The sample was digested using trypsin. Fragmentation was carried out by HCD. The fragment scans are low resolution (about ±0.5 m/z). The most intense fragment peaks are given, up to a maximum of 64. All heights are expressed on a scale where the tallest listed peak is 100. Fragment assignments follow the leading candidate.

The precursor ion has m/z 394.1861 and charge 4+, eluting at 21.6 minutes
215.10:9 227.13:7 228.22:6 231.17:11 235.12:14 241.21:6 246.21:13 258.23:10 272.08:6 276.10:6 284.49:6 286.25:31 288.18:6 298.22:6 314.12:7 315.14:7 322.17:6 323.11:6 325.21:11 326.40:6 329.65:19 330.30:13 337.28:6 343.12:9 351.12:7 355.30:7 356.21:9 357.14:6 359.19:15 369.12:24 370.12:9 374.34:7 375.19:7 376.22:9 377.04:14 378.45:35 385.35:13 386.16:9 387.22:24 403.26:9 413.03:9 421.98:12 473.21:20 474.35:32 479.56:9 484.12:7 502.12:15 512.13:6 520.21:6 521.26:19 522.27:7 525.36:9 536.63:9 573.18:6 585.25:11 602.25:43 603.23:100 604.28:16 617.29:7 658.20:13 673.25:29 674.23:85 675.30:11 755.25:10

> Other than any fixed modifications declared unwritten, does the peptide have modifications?
The answer is no.

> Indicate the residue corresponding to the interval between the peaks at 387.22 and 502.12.
Difference 114.90, in line with aspartate (D) (residue mass 115.03).

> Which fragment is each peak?
- 246.21: y2
- 258.23: a2
- 286.25: b2
- 356.21: y3-H2O
- 359.19: a3
- 374.34: y3
- 378.45: y6 2+
- 387.22: b3
- 421.98: y7 2+
- 479.56: y8 2+
- 484.12: b4-H2O
- 502.12: b4
- 521.26: y4
- 522.27: y4 isotope
- 536.63: y9 2+
- 617.29: b5
- 658.20: y5
- 755.25: y6

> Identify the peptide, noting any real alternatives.
RETDDDSPHFQVK
Match probability: 0.99

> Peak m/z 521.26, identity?
m/z 521.26 represents y4, namely the last 4 residues (FQVK), charge 1+.

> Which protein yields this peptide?
Uncharacterized protein YukJ (yukJ, C0SPB1), residues 18 to 30.

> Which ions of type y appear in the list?
y2, y3, y4, y5, y6, y7, y8 and y9.

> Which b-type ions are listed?
b2, b3, b4 and b5.